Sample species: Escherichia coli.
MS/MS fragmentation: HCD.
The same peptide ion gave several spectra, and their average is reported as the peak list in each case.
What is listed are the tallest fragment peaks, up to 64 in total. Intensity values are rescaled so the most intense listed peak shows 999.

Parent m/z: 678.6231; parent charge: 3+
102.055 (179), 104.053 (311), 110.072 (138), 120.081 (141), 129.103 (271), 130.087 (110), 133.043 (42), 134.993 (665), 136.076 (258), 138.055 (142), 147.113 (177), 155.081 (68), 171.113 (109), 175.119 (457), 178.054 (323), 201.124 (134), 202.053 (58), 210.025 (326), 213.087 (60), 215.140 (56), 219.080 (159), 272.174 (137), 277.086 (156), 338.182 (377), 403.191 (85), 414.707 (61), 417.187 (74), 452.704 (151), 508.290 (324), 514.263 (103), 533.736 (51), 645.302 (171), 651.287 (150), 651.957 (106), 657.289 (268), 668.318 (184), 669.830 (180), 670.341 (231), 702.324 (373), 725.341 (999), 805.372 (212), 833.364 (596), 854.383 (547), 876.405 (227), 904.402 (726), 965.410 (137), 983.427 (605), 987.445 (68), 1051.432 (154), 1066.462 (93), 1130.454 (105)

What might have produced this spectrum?
IRDEMGMAM[Oxidation]EEGC[Carbamidomethyl]GIYR
Probability: 99%

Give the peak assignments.
- 102.055: immonium E
- 104.053: immonium M
- 133.043: immonium C(cam)
- 136.076: immonium Y
- 171.113: int GI
- 175.119: y1+
- 219.080: int AM[Oxidation]
- 277.086: int M[Oxidation]E
- 338.182: y2+
- 417.187: b7++
- 452.704: b8++
- 508.290: y4+
- 514.263: b4+
- 645.302: b5+
- 651.287: y5-NH3+
- 657.289: prec-CH4SO+++
- 668.318: y5+
- 702.324: b6+
- 725.341: y6+
- 805.372: a7+
- 833.364: b7+
- 854.383: y7+
- 876.405: a8+
- 904.402: b8+
- 965.410: y8-H2O+
- 983.427: y8+
- 987.445: b9-CH4SO+
- 1051.432: b9+
- 1066.462: y9-CH4SO+
- 1130.454: y9+

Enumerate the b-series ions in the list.
b4, b5, b6, b7, b8 and b9.

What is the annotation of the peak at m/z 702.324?
Ion b6+ is the peak at m/z 702.324: the first 6 residues (IRDEMG), charge 1+.

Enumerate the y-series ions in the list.
y1, y2, y4, y5, y6, y7, y8 and y9.

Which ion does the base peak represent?
The ion y6+ gives the peak at m/z 725.341; it corresponds to the last 6 residues (GCGIYR), charge 1+.